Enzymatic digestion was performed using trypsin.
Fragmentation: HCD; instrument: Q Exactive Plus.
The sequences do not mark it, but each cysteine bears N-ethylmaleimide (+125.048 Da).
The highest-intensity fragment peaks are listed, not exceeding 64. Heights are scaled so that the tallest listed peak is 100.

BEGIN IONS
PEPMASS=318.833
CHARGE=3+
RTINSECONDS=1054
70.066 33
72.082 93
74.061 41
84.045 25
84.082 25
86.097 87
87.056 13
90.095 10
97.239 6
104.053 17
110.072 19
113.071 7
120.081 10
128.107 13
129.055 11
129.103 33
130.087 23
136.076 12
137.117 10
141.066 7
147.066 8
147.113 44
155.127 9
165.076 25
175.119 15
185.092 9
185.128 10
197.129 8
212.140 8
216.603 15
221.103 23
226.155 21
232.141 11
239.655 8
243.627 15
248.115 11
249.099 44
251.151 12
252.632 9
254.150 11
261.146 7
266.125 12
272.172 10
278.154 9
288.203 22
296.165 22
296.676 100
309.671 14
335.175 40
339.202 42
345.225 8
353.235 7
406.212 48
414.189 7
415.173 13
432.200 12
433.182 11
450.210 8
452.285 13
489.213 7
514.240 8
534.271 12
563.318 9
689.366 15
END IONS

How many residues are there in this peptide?
Peptide length = 9 residues.

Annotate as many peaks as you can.
147.113 y1+ +K, 74.061 y1++, 278.154 y2+ +M, 335.175 y3+ +G, 406.212 y4+ +A, 689.366 y7+ +PSV, 266.125 b2+ +QH, 450.210 b4+ +PS, 129.103 y1-H2O+, 130.087 y1-NH3+, 248.115 b2-H2O+, 249.099 b2-NH3+, 432.200 b4-H2O+, 433.182 b4-NH3+, 216.603 b4-H2O++, 70.066 imm. P, 72.082 imm. V, 84.045 imm. Q-NH3, 84.082 imm. K-NH3, 104.053 imm. M, 110.072 imm. H

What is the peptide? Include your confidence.
  QHPSVAGMK | 99%

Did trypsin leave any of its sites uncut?
No missed cleavages.